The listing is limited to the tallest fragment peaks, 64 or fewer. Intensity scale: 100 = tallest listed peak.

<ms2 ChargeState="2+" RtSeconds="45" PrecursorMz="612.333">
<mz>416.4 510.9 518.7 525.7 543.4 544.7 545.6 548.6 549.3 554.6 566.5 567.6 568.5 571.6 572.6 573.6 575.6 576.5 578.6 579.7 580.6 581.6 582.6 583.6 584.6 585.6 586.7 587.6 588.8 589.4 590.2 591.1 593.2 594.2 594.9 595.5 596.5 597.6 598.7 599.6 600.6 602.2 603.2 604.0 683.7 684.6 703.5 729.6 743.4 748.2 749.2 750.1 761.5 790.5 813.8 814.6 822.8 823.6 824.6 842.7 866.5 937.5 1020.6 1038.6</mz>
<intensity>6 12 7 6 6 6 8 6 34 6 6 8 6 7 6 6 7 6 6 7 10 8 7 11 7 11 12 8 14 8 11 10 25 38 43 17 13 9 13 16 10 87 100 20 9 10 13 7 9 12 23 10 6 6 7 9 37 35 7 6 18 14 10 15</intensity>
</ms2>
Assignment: GQTAYSSIVLGK (99%)
Calculated mass: 1222.6558 Da
Intensity explained: 21%
Bond coverage: 6 of 11
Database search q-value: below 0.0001
Precursor neutral mass: 1222.651 Da
Stretches of unproven order: G1-Q2, S6-I8, V9-L10, G11-K12
Peak assignments:
416.4 y4
703.5 y7
866.5 y8
937.5 y9
1038.6 y10
1020.6 b10
590.2 b6-H2O
790.5 b8-H2O
603.2 precursor-H2O++

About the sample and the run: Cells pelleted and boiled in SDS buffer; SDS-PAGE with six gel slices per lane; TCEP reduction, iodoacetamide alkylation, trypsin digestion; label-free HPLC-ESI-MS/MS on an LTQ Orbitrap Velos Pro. Protease for the digest: trypsin. Source instrument: LTQ Orbitrap Velos. Low-resolution MS/MS; allow 0.5 m/z on fragment masses.